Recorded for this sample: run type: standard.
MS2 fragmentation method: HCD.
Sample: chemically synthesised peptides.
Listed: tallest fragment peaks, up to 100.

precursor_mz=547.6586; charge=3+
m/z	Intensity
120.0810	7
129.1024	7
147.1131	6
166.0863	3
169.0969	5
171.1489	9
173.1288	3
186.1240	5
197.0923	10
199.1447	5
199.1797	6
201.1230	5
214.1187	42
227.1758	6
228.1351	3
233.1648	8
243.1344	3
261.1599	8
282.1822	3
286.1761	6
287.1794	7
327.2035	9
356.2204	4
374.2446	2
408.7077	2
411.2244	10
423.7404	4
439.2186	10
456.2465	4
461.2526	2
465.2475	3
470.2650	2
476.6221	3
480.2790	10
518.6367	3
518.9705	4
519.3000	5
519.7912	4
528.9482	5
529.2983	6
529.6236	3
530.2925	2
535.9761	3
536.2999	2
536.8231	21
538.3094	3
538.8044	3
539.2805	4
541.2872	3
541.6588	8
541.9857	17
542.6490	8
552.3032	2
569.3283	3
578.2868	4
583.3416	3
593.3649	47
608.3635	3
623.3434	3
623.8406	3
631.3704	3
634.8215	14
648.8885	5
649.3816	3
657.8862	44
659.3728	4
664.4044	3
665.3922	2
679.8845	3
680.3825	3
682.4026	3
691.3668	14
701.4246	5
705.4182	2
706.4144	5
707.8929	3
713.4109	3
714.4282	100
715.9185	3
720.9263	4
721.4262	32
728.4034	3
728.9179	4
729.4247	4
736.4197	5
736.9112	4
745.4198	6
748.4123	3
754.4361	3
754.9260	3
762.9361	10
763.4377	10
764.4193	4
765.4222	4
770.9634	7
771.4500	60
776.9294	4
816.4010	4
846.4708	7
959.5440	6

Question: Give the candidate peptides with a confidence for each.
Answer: VNLELLLTNADKGLK - secure, 99%

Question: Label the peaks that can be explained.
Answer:
129.1024,y1-H2O
147.1131,y1
186.1240,a2
197.0923,b2-NH3
199.1797,LL-CO internal
214.1187,b2
227.1758,LL internal
228.1351,NL internal
243.1344,LE internal
327.2035,b3
356.2204,LEL internal
423.7404,y8^2
439.2186,b4-NH3
456.2465,b4
470.2650,NLEL internal
476.6221,y13^3
480.2790,y9^2
536.8231,y10^2
541.6588,precursor-H2O^3
541.9857,precursor-NH3^3
552.3032,b5-NH3
569.3283,b5
593.3649,y11^2
657.8862,y12^2
664.4044,b6-H2O
665.3922,b6-NH3
705.4182,y13-H2O^2
714.4282,y13^2
745.4198,y7
762.9361,y14-NH3^2
763.4377,y14-NH3^2 iso1
771.4500,y14^2
846.4708,y8